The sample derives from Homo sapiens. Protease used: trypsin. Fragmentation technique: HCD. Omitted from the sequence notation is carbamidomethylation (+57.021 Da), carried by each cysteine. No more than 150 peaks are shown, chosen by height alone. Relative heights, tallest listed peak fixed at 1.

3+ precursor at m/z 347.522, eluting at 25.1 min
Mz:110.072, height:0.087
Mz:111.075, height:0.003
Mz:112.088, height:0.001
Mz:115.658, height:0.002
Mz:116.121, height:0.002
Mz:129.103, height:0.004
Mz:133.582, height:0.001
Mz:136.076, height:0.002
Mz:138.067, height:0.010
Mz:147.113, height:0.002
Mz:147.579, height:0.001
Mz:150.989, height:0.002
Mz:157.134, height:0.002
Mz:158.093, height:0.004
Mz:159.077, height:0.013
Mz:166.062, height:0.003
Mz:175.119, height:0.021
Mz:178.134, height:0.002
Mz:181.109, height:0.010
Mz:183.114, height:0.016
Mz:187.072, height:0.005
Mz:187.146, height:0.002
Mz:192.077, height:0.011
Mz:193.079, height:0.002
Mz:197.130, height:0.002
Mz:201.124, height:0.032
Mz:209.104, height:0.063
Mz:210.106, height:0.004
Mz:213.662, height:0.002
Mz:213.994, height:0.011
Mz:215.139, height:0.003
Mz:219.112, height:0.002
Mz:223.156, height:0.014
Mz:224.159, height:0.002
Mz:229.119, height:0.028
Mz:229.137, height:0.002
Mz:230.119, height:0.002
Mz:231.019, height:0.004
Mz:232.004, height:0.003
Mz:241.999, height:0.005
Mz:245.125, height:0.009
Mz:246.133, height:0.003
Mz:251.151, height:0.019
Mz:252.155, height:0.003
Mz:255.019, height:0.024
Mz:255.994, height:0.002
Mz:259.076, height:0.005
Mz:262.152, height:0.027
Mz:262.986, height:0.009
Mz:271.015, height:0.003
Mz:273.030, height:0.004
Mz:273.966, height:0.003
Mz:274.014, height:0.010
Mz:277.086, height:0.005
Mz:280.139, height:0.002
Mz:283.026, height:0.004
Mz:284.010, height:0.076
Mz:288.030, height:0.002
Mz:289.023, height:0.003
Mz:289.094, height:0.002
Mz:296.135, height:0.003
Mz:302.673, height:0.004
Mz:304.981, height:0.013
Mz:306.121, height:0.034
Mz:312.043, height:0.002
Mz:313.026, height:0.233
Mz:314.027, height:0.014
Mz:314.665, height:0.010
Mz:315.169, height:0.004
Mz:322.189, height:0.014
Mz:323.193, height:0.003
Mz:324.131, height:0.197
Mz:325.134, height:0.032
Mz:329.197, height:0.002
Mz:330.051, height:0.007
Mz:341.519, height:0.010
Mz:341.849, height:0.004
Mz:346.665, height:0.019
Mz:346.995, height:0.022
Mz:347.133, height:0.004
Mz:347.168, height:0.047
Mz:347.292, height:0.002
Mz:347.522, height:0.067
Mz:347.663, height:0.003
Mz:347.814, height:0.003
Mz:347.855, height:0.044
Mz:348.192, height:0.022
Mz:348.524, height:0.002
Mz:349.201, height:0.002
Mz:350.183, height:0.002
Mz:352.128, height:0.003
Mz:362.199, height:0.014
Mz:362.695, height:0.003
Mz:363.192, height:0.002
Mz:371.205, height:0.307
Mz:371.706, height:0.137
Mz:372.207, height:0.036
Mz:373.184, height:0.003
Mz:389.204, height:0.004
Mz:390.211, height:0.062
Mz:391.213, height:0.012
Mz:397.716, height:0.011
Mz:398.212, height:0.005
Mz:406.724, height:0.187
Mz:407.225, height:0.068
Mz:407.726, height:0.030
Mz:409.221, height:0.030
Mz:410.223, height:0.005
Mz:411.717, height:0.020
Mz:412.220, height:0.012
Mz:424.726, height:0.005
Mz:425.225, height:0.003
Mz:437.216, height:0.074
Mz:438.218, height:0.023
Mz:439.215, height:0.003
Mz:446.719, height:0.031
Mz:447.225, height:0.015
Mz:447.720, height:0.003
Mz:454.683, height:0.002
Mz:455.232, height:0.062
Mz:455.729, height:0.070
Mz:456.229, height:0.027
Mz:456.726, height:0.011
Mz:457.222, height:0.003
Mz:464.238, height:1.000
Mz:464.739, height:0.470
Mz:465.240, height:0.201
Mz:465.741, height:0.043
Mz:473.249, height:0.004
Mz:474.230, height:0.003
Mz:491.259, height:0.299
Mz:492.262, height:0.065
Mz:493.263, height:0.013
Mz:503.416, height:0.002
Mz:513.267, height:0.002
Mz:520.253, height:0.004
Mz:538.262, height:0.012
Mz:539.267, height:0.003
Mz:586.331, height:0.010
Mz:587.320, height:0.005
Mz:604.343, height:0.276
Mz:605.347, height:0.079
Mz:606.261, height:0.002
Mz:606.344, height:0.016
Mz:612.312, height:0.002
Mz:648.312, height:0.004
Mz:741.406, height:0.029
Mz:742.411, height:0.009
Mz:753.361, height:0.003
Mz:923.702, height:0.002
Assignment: IDAHITQSR
Est. probability: 99%
Mods: none
Formula: C43H73N15O15
Protein: Uncharacterized protein C5orf34 (C5orf34, Q96MH7)
Ions assigned: y1+ = 175.119 | y2+ = 262.152 | y3+ = 390.211 | y4+ = 491.259 | y4++ = 246.133 | y5+ = 604.343 | y5++ = 302.673 | y6+ = 741.406 | y6++ = 371.205 | y7++ = 406.724 | y8++ = 464.238 | b2+ = 229.119 | b4+ = 437.216 | b4++ = 219.112 | y1-NH3+ = 158.093 | y2-NH3+ = 245.125 | y3-NH3+ = 373.184 | y4-H2O+ = 473.249 | y4-NH3+ = 474.230 | y5-H2O+ = 586.331 | y5-NH3+ = 587.320 | y6-H2O++ = 362.199 | y6-NH3++ = 362.695 | y7-H2O++ = 397.716 | y7-NH3++ = 398.212 | y8-H2O++ = 455.232 | y8-NH3++ = 455.729 | a2+ = 201.124 | a4+ = 409.221 | p-H2O+++ = 341.519 | p-NH3+++ = 341.849 | p+++ = 347.522 | int. DA-CO = 159.077 | int. AH-CO = 181.109 | int. DA = 187.072 | int. IT-CO = 187.146 | int. IT-H2O = 197.130 | int. AH = 209.104 | int. IT = 215.139 | int. HI-CO = 223.156 | int. HI = 251.151 | int. AHI = 322.189 | int. DAH = 324.131 | imm(H) = 110.072 | imm(R-NH3) = 112.088 | imm(H) isotope = 111.075 | int. AH isotope = 210.106 | int. HI-CO isotope = 224.159 | int. HI isotope = 252.155 | int. AHI isotope = 323.193 | int. DAH isotope = 325.134 | p+++ isotope = 347.855 | p+++ 2nd isotope = 348.192 | p+++ 3rd isotope = 348.524 | y6++ isotope = 371.706 | y6++ 2nd isotope = 372.207 | y3+ isotope = 391.213 | y7++ isotope = 407.225 | y7++ 2nd isotope = 407.726 | a4+ isotope = 410.223 | b4+ isotope = 438.218 | y8-NH3++ isotope = 456.229 | y8++ isotope = 464.739 | y8++ 2nd isotope = 465.240 | y8++ 3rd isotope = 465.741 | y4+ isotope = 492.262 | y4+ 2nd isotope = 493.263 | y5+ isotope = 605.347 | y6+ isotope = 742.411